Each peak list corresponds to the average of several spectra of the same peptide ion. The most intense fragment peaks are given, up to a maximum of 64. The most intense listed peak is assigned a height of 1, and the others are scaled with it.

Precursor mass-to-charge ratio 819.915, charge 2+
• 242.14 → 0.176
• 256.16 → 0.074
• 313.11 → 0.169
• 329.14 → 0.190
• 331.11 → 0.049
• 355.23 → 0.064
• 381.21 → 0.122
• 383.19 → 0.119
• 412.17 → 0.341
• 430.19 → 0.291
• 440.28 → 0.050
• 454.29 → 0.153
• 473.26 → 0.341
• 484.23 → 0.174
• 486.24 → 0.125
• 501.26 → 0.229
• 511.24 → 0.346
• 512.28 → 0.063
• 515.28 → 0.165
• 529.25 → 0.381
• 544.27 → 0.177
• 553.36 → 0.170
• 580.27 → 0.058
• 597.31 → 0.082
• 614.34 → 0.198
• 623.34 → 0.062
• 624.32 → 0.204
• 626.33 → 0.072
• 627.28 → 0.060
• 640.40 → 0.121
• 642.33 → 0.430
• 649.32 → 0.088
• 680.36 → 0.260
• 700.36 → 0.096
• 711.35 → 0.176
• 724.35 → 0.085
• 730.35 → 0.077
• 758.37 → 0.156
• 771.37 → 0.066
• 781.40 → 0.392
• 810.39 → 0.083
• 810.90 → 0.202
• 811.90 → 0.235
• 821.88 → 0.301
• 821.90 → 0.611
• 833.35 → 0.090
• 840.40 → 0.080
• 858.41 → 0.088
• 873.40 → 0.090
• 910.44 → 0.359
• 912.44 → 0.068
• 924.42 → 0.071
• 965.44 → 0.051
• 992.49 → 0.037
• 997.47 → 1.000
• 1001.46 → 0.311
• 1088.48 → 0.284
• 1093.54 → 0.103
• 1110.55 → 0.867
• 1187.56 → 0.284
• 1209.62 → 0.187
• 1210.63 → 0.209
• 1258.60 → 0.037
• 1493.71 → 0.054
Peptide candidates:
#1 VGGDTVLSETGELYAK (almost certain, 99%)
Modified residues: none
Calculated mass: 1637.8148 Da
Share of listed intensity explained: 55%
Bonds covered: 9 of 15
Order not fixed by the main ion series: V1-D4, E12-L13, Y14-K16
Labelled peaks: 329.14 (b4) | 331.11 (int. GGDT) | 381.21 (y3) | 412.17 (b5-18) | 430.19 (b5) | 501.26 (a6) | 511.24 (b6-18) | 529.25 (b6) | 614.34 (a7) | 623.34 (y5) | 624.32 (b7-18) | 642.33 (b7) | 680.36 (y6) | 711.35 (b8-18) | 781.40 (y7) | 810.90 (precursor-18^2+) | 840.40 (b9-18) | 858.41 (b9) | 910.44 (y8) | 997.47 (y9) | 1093.54 (y10-17) | 1110.55 (y10) | 1209.62 (y11) | 1210.63 (y11 isotope) | 1258.60 (b13)

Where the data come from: The sample was obtained from Zea mays. Fragmentation technique: CID.